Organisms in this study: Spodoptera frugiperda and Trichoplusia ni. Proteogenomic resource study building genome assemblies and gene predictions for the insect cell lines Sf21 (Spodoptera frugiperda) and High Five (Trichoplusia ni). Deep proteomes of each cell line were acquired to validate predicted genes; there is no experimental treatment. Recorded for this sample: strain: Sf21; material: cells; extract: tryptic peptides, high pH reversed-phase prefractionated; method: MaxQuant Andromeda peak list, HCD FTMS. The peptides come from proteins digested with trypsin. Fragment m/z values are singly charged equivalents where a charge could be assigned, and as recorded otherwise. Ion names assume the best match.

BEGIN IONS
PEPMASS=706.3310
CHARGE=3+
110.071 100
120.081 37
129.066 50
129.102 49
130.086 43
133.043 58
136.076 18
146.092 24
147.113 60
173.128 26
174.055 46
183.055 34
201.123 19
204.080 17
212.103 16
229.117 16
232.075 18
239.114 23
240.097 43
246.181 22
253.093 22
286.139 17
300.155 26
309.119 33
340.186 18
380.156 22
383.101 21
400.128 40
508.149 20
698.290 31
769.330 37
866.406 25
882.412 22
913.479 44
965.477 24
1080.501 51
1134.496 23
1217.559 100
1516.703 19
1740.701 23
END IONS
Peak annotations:
  110.071 immonium H
  129.102 y1-H2O
  130.086 y1-NH3
  133.043 immonium C(cam)
  147.113 y1
  201.123 int(LD-CO)
  204.080 int(C[+57.0215]A-CO)
  229.117 int(LD)
  232.075 int(C[+57.0215]A)
  239.114 b2-H2O
  240.097 b2-NH3
  246.181 y2
  253.093 int(HD)
  300.155 int(ALD)
  400.128 b3-NH3
  508.149 int(C[+57.0215]EW[+31.9898])
  698.290 b6-H2O
  769.330 b7-H2O
  866.406 y6
  882.412 b8-H2O
  965.477 y7
  1080.501 y8
  1134.496 b10-H2O
  1217.559 y9
  1516.703 y12
  1740.701 b14-H2O
Peptide: QQC[+57.0215]ALDALHDVC[+57.0215]EW[+31.9898]LVK (tentative)
Neutral mass: 2115.971 Da